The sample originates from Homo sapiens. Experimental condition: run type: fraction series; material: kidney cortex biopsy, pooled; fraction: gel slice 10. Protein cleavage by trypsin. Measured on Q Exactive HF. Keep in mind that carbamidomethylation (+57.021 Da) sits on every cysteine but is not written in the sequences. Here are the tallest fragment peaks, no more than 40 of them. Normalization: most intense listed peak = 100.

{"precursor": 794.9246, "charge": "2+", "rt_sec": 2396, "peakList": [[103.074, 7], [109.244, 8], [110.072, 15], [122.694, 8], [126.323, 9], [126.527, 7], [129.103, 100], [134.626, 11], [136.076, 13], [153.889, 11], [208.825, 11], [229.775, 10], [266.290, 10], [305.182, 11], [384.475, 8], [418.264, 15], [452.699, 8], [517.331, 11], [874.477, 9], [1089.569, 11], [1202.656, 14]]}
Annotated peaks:
y3: 305.18
y4: 418.26
y5: 517.33
y8: 874.48
y10: 1089.57
y11: 1202.66
y1-H2O: 129.10
Peptide call: EEKLSQDEIVLGTK
Match confidence: 90%
PTMs: none; Chemical formula: C68H117N17O26; Theoretical neutral mass: 1587.8356 Da; Intensity explained: 56%; Bond coverage: 6 of 13; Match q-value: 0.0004; Protein: Kinesin light chain 2 (KLC2, Q9H0B6); Protein positions: 9-22; Species: Homo sapiens; Observed mass: 1587.835 Da; Order not shown by the fragments: E1-K3, S5-Q6, D7-I9, G12-K14